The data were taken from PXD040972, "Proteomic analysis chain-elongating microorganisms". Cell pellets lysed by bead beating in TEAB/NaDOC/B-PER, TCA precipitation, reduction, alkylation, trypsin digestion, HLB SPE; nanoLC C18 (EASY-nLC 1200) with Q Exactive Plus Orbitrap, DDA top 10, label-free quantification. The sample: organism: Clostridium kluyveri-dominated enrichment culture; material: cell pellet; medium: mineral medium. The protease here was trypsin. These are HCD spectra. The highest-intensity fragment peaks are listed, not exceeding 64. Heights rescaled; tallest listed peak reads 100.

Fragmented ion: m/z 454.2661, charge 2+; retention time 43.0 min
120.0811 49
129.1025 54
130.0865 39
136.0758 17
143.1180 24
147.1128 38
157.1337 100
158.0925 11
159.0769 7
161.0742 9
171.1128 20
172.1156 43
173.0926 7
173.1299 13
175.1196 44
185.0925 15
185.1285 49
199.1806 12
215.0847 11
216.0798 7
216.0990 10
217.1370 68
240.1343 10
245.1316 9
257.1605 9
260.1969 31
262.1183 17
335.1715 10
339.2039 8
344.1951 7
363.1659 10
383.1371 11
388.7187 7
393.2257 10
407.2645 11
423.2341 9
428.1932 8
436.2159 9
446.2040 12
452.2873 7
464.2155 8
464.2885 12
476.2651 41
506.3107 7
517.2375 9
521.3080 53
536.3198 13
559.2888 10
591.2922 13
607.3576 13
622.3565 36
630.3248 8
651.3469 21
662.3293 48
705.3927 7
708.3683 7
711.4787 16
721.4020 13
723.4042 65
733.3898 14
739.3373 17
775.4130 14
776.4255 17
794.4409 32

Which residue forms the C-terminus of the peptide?
That is lysine (K).

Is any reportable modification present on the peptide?
The answer is no.

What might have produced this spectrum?
LATTGGFLK
How sure: 0.99

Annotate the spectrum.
{"y1": 147.1128, "y2": 260.1969, "y3": 407.2645, "y4": 464.2885, "y5": 521.3080, "y6": 622.3565, "y7": 723.4042, "y8": 794.4409, "b2": 185.1285, "y1-H2O": 129.1025, "y1-NH3": 130.0865, "y7-H2O": 705.3927, "y8-H2O": 776.4255, "y8-H2O²⁺": 388.7187, "b7-H2O": 630.3248, "a2": 157.1337, "TG internal": 159.0769, "AT internal": 173.0926, "TGG internal": 216.0990, "GGF internal": 262.1183, "TGGF internal": 363.1659, "immonium F": 120.0811}